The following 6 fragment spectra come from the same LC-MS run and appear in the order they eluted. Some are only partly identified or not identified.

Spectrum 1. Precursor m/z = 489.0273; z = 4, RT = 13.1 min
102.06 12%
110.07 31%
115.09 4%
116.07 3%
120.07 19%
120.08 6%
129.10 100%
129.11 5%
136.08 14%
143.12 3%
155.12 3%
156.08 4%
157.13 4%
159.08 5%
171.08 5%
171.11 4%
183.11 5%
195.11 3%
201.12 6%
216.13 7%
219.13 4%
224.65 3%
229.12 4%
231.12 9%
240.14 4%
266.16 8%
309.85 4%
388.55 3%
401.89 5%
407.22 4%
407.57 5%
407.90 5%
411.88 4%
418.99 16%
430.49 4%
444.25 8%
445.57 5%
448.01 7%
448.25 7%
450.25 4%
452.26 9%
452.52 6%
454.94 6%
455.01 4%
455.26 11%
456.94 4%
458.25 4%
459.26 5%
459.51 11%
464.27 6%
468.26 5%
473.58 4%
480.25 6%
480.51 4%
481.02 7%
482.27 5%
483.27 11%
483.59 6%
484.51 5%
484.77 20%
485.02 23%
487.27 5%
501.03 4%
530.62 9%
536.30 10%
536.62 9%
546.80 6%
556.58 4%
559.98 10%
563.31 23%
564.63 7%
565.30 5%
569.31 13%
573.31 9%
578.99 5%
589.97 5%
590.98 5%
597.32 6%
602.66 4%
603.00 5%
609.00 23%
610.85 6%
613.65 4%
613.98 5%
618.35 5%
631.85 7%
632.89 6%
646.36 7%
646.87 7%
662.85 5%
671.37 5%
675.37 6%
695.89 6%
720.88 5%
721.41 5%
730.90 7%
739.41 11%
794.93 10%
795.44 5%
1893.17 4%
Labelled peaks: 120.07: y1 +T, 219.13: y2 +V, 563.31: y5 +SKE, 730.90: y13^2, 609.00: y16^3 +HKV, 266.16: b2 +KH, 610.85: b10^2, 407.57: b10^3, 646.36: b11^2 +A, 695.89: b12^2 +V, 464.27: b12^3, 739.41: b13^2 +S, 578.99: b15^3 +KE, 102.06: y1-18, 201.12: y2-18, 484.77: parent-17^4, 444.25: int VSKE, 110.07: imm H, 129.11: imm R, 407.90: b10^3 13C, 485.02: parent-17^4 13C
Peptide call: KHKVAQKREDAVSKEVT
Conf.: high
Could also be: none
Chemical formula: C83H145N27O27
Calculated monoisotopic mass: 1952.0803 Da
Mass error: -0.1 ppm
Protein match: Translocon-associated protein subunit gamma (SSR3, Q9UNL2)
Organism: Homo sapiens

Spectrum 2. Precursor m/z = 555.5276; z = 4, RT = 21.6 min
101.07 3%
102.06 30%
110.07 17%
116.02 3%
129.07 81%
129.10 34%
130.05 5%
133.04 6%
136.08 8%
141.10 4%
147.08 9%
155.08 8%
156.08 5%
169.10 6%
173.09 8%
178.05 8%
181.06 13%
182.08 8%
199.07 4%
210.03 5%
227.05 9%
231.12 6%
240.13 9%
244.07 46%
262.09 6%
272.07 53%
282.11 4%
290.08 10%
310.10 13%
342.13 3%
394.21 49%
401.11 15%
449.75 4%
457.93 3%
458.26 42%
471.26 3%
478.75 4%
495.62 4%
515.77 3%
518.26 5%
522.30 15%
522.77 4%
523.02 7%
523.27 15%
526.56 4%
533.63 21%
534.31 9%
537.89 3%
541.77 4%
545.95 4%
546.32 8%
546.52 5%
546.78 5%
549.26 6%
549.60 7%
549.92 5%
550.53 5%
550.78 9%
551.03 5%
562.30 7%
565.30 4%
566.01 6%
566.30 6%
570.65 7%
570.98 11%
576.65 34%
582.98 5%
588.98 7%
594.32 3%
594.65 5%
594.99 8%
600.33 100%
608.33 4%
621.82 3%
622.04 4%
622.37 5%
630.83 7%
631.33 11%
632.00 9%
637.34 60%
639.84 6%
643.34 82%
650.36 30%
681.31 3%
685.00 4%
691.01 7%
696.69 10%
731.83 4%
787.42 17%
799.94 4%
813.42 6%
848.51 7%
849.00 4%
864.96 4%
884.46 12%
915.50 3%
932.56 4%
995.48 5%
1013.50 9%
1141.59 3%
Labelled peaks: 182.08: y1 +Y, 522.30: y4 +ARI, 650.36: y5 +Q, 787.42: y6 +H, 394.21: y6^2, 458.26: y7^2 +K, 515.77: y8^2 +D, 608.33: y10^2 +GK, 457.93: y11^3 +R, 495.62: y12^3 +I, 799.94: y13^2 +N, 533.63: y13^3, 576.65: y14^3 +E, 600.33: y15^3 +A, 643.34: y16^3 +E, 696.69: y17^3 +C(cam), 522.77: y17^4, 290.08: b2 +EC(cam), 449.75: y7-17^2, 272.07: b2-18, 401.11: b3-18, 102.06: a1, 262.09: a2, 550.53: parent-18^4, 101.07: imm Q, 110.07: imm H, 133.04: imm C(cam), 136.08: imm Y, 523.02: y17^4 13C
Peptide call: EC(cam)EAENIRGKDKHQARIY selected as M+2
Conf.: high
Could also be: none
Chemical formula: C92H149N31O31S
Calculated monoisotopic mass: 2216.0756 Da
Protein match: Contactin-1 (CNTN1, Q12860)
Organism: Homo sapiens

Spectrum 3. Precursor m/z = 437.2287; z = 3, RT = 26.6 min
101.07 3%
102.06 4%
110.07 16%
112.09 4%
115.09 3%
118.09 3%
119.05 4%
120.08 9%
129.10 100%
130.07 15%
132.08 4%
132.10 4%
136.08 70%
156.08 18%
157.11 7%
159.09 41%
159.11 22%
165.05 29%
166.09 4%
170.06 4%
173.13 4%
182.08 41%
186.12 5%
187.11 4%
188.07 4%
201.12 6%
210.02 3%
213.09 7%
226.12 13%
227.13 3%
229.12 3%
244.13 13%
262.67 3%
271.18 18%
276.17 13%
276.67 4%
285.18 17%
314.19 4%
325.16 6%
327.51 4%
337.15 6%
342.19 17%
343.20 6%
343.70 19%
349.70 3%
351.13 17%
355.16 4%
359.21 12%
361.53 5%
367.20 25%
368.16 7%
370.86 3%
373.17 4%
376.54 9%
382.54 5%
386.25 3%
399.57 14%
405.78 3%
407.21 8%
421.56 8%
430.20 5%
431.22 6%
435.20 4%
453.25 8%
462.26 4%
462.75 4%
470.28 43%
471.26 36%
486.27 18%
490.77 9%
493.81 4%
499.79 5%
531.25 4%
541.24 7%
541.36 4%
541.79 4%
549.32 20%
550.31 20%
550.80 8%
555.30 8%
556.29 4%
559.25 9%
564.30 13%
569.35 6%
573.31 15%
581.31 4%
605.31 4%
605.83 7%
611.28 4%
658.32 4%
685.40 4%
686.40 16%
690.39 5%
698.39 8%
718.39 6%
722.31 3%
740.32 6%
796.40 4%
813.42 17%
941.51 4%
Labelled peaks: 182.08: y1 +Y, 368.16: y2 +W, 611.28: y4 +DK, 740.32: y5 +E, 342.19: b3 +RQG, 470.28: b4 +K, 569.35: b5 +V, 285.18: b5^2, 698.39: b6 +E, 349.70: b6^2, 813.42: b7 +D, 407.21: b7^2, 941.51: b8 +K, 471.26: b8^2, 564.30: b9^2 +W, 722.31: y5-18, 325.16: b3-17, 453.25: b4-17, 227.13: b4-17^2, 276.17: b5-18^2, 796.40: b7-17, 462.26: b8-18^2, 462.75: b8-17^2, 555.30: b9-18^2, 314.19: a3, 431.22: parent-17^3, 355.16: int EDK-18, 373.17: int EDK, 430.20: int DKW, 559.25: int EDKW, 101.07: imm Q, 102.06: imm E, 112.09: imm R-17, 136.08: imm Y, 159.09: imm W
Peptide call: RQGKVEDKWY selected as M+1
Conf.: high
Could also be: none
Chemical formula: C59H89N17O17
Calculated monoisotopic mass: 1307.6622 Da
Protein match: Toll-interacting protein (TOLLIP, Q9H0E2)
Organism: Homo sapiens

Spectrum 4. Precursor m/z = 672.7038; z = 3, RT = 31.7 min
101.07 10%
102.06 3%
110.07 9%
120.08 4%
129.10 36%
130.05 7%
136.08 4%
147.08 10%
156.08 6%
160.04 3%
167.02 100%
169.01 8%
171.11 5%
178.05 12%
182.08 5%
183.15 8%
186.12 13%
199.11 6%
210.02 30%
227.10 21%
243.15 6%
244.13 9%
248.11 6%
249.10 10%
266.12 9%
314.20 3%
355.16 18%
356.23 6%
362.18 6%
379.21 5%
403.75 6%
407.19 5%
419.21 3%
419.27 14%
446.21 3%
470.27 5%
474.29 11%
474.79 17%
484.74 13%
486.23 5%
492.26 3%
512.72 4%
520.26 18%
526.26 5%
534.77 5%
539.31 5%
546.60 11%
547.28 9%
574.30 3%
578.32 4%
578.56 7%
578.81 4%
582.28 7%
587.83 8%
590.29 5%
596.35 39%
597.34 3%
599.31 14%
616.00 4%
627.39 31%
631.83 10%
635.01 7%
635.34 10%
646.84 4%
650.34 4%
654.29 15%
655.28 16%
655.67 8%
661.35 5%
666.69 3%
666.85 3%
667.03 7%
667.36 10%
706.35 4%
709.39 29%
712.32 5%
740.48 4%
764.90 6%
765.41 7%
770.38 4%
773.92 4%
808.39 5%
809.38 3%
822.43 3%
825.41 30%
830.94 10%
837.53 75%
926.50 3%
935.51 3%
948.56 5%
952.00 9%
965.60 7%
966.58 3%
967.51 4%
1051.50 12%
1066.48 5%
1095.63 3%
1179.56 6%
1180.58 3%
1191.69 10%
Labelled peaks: 147.08: y1 +Q, 627.39: y5, 314.20: y5^2, 740.48: y6 +I, 837.53: y7 +P, 419.27: y7^2, 965.60: y8 +Q, 1191.69: y10 +PE, 596.35: y10^2, 709.39: y12^2 +PE, 773.92: y13^2 +E, 830.94: y14^2 +N, 616.00: y16^3 +GK, 952.00: y17^2 +G, 635.01: y17^3, 171.11: b2 +IG, 356.23: b4 +GK, 470.27: b5 +N, 599.31: b6 +E, 825.41: b8 +PE, 1051.50: b10 +PE, 526.26: b10^2, 1179.56: b11 +Q, 590.29: b11^2, 935.51: b17^2, 130.05: y1-17, 948.56: y8-17, 474.79: y8-17^2, 587.83: y10-17^2, 764.90: y13-18^2, 822.43: y14-17^2, 808.39: b8-17, 926.50: b17-18^2, 666.69: parent-18^3, 667.03: parent-17^3, 186.12: int GK, 199.11: int EP-28, 227.10: int EP, 243.15: int KN, 355.16: int PEQ, 101.07: imm Q, 102.06: imm E, 635.34: y17^3 13C, 667.36: parent-17^3 13C, 765.41: y13-18^2 13C
Peptide call: IGGKNEPEPEQPIPRKVQ
Conf.: fairly high
Could also be: none
Chemical formula: C88H146N26O28
Calculated monoisotopic mass: 2015.0800 Da
Mass error: +4.7 ppm
Protein match: Serine/threonine-protein kinase BRSK2 (BRSK2, Q8IWQ3)
Organism: Homo sapiens

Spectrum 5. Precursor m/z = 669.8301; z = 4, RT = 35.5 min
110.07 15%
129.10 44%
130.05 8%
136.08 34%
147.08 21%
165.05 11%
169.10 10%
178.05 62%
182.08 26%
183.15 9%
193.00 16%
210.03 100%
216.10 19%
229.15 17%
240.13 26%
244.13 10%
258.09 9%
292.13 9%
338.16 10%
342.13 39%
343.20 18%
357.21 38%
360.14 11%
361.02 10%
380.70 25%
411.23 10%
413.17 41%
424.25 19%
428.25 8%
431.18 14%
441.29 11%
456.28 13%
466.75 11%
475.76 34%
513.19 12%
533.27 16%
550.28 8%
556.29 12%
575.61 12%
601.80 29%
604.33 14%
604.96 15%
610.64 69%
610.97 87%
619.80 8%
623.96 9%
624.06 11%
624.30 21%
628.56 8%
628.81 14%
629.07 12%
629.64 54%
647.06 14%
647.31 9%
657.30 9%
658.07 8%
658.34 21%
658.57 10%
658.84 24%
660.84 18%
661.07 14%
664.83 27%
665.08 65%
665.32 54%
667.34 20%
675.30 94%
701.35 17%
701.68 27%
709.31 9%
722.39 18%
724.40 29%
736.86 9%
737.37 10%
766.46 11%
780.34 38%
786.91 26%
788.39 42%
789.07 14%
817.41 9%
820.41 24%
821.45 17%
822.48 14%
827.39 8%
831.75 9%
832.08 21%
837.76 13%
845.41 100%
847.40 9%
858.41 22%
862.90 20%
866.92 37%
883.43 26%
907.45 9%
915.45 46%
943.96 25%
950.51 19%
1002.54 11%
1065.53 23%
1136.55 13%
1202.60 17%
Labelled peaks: 182.08: y1 +Y, 821.45: y6, 411.23: y6^2, 950.51: y7 +E, 475.76: y7^2, 1065.53: y8 +D, 533.27: y8^2, 1202.60: y9 +H, 601.80: y9^2, 658.34: y10^2 +I, 722.39: y11^2 +K, 786.91: y12^2 +E, 866.92: y13^2 +C(cam), 915.45: y14^2 +P, 610.64: y14^3, 943.96: y15^2 +G, 629.64: y15^3, 667.34: y16^3 +L, 820.41: y20^3, 858.41: y21^3 +N, 216.10: b2 +TN, 675.30: b6, 338.16: b6^2, 788.39: b7 +L, 845.41: b8 +G, 736.86: b13^2, 862.90: b15^2 +HD, 575.61: b15^3, 789.07: b20^3, 831.75: b21^3 +Q, 292.13: y2-18, 466.75: y7-18^2, 647.31: a6, 817.41: a8, 664.83: parent-18^4, 665.08: parent-17^4, 258.09: int PC(cam), 110.07: imm H, 136.08: imm Y, 610.97: y14^3 13C, 665.32: parent-17^4 13C, 737.37: b13^2 13C, 832.08: b21^3 13C
Peptide call: TNTRSDLGPC(cam)EKIHDENLRKQY selected as M+2
Conf.: high
Could also be: none
Chemical formula: C111H180N36O39S
Calculated monoisotopic mass: 2673.2929 Da
Protein match: Luc7-like protein 3 (LUC7L3, O95232)
Organism: Homo sapiens

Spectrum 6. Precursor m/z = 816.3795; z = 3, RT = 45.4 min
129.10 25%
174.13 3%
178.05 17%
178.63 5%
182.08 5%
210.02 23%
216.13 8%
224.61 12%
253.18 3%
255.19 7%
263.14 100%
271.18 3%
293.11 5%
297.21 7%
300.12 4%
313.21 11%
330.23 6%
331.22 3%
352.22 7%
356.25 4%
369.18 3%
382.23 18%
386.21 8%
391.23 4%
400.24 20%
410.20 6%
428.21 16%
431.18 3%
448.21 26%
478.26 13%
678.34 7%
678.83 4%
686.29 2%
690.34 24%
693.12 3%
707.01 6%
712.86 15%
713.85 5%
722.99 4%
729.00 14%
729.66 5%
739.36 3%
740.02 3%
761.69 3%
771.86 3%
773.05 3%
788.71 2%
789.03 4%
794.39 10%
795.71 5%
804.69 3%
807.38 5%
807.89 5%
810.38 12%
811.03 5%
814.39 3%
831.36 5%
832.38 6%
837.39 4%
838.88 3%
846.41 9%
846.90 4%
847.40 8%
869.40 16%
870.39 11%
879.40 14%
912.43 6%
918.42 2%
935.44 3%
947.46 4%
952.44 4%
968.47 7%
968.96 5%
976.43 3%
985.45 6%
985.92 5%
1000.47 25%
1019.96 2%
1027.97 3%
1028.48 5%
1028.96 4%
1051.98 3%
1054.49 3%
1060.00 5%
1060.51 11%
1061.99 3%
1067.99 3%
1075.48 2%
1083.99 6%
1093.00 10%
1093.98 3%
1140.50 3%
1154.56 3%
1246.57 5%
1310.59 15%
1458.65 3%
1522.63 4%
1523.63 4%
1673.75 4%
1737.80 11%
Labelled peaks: 263.14: y2 +PF, 391.23: y3 +K, 478.26: y4 +S, 690.34: y6 +PD, 1067.99: y18^2, 313.21: b2 +RR, 713.85: b11^2, 879.40: b14^2 +DTD, 985.45: b16^2 +PD, 1028.96: b17^2 +S, 1093.00: b18^2 +K, 870.39: b14-18^2, 976.43: b16-18^2, 1019.96: b17-18^2, 1083.99: b18-18^2, 810.38: parent-18^3, 300.12: int PDS, 428.21: int PDSK
Peptide call: RRC(triox)KLEEMGFKDTDPDSKPF
Conf.: very low
Could also be: none

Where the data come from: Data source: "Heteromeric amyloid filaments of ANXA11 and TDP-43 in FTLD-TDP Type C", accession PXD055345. The sample was prepared from Homo sapiens. The sample: material: prefrontal cortex, sarkosyl-insoluble filament extract; clinical group: FTLD-TDP type C; extract: sarkosyl-insoluble, chymotrypsin digest; fraction: 2. Protein cleavage by chymotrypsin. The instrument in this experiment was Q Exactive Plus; ions were fragmented by HCD.